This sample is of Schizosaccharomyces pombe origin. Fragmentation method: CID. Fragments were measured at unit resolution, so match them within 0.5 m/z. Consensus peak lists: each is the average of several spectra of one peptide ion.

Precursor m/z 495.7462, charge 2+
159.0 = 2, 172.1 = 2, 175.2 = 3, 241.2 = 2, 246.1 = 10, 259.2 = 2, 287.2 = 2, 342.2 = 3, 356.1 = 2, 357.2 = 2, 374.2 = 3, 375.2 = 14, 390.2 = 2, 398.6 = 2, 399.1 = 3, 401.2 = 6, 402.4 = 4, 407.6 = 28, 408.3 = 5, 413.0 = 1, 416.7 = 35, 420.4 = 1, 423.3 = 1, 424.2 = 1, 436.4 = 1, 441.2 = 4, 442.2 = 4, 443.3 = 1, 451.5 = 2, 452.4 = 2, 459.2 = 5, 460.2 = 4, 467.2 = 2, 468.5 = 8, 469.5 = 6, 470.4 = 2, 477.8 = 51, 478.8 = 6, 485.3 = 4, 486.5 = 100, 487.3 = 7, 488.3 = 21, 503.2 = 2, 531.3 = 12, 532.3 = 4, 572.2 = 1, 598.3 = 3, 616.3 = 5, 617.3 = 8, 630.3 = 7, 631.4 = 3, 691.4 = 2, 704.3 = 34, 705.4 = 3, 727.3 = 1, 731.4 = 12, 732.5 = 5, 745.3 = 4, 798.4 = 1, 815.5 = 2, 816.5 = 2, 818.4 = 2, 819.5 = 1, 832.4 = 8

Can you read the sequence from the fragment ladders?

Precursor m/z = 495.7462, charge = 2+, neutral mass = 989.478 Da.

Series: y; read from: C-terminus; start: water plus a proton (19.018):
y1 175.2: +156.2 = R
y2 246.1: +70.9 = A
y3 375.2: +129.1 = E
y4 488.3: +113.1 = L/I
y5 617.3: +129.0 = E
y6 704.3: +87.0 = S
y7 832.4: +128.1 = K/Q
Delta mass, final y ion to intact peptide (MH+): 158.1 = maybe A + S, or G + T; order not shown

We read the b series from the N-terminus, starting from a proton (1.007):
b ion 374.2: +373.2 = a gap, left open
b ion 616.3: +242.1 = maybe E + L/I, or K/Q + N; order not shown
b ion 745.3: +129.0 = E
(MH+ - H2O) less the final b ion: 227.2 = maybe A + R, or K/Q + V, or L/I + N; order not shown

What the steps support is <158.1>(K/Q)SELEAR; they leave the rest open. Each L may be isoleucine.

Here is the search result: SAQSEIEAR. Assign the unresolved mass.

The gap of 158.1 is SA, calculated 158.069.
The whole peptide comes to 989.478 Da, against 989.478 measured.

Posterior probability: 0.99
Explained peaks: 486.5 -> precursor-H2O++, 416.7 -> y7++, 704.3 -> y6, 407.6 -> y7-H2O++, 488.3 -> y4, 375.2 -> y3, 246.1 -> y2, 617.3 -> y5, 832.4 -> y7, 616.3 -> b6, 485.3 -> b5-H2O, 745.3 -> b7, 705.4 -> y6 iso1, 374.2 -> b4, 175.2 -> y1, 598.3 -> b6-H2O